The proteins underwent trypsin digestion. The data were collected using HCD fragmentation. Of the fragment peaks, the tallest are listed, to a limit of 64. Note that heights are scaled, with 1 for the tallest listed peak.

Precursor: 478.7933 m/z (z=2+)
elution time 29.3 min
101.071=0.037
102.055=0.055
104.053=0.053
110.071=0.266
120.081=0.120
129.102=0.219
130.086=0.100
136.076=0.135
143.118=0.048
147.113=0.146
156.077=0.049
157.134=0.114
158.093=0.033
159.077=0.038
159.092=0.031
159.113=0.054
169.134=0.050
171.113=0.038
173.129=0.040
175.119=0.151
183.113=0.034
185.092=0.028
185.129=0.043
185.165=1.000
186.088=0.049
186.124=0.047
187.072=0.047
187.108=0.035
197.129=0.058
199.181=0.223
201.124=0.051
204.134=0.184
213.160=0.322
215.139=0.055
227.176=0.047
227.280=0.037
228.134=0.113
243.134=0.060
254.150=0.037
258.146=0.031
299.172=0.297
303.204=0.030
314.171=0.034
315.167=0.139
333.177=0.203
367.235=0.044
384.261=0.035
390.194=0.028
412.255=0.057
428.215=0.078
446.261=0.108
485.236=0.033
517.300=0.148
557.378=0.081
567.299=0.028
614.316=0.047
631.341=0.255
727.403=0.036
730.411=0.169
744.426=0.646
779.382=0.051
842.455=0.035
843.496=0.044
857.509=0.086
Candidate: VILNALEGK, probability 99%
Mods: none
Molecular formula: C43H77N11O13
Intensity explained: 72%
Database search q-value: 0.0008
Precursor neutral mass: 955.572 Da
Residues the ladder does not order: none
Annotated peaks: 147.113 (y1), 204.134 (y2), 333.177 (y3), 446.261 (y4), 517.300 (y5), 631.341 (y6), 744.426 (y7), 857.509 (y8), 213.160 (b2), 129.102 (y1-H2O), 130.086 (y1-NH3), 186.124 (y2-H2O), 187.108 (y2-NH3), 315.167 (y3-H2O), 614.316 (y6-NH3), 727.403 (y7-NH3), 185.165 (a2), 157.134 (internal AL-CO), 158.093 (internal NA-CO), 159.077 (internal EG-CO), 185.129 (internal AL), 186.088 (internal NA), 187.072 (internal EG), 199.181 (internal IL-CO), 215.139 (internal LE-CO), 227.176 (internal IL), 228.134 (internal LN), 243.134 (internal LE), 299.172 (internal LNA), 314.171 (internal ALE), 412.255 (internal ILNA), 428.215 (internal NALE), 102.055 (Imm-E)